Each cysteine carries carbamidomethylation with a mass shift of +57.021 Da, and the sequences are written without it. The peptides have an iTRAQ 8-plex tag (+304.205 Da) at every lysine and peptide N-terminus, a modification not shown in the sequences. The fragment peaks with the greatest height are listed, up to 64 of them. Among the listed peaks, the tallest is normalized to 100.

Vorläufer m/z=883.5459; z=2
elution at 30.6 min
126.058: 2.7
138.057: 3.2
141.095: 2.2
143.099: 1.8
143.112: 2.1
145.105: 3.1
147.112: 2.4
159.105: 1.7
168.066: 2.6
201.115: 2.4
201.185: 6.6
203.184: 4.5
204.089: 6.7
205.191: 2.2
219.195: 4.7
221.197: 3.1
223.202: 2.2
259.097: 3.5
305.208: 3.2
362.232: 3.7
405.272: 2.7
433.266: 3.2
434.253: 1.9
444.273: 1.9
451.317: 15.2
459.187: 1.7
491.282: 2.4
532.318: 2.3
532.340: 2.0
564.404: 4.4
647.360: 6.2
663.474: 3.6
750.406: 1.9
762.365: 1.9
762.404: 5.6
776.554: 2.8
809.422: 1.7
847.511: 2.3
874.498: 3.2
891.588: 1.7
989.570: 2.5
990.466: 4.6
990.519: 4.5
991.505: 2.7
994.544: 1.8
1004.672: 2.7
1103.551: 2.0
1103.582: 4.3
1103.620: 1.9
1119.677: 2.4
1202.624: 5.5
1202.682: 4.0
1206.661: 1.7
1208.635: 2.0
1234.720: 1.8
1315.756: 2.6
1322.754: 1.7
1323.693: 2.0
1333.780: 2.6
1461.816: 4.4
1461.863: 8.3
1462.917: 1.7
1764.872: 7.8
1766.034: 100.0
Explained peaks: 451.317 [y1 +K], 564.404 [y2 +I], 663.474 [y3 +V], 776.554 [y4 +L], 891.588 [y5 +D], 1004.672 [y6 +I], 1119.677 [y7 +D], 1234.720 [y8 +D], 1333.780 [y9 +V], 362.232 [b1 +G], 433.266 [b2 +A], 532.340 [b3 +V], 647.360 [b4 +D], 762.404 [b5 +D], 990.519 [b7 +ID], 1103.582 [b8 +L], 1315.756 [b10 +VI], 405.272 [a2]
Candidates:
1. GAVDDIDLVIK (0.50)
2. GAVDDLDLVIK (0.50)

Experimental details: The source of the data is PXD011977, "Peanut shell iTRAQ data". Organism of origin: Arachis hypogaea. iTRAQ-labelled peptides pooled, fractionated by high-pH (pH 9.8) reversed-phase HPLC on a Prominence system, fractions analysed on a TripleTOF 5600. Digestion: trypsin. MS instrument: TripleTOF 5600.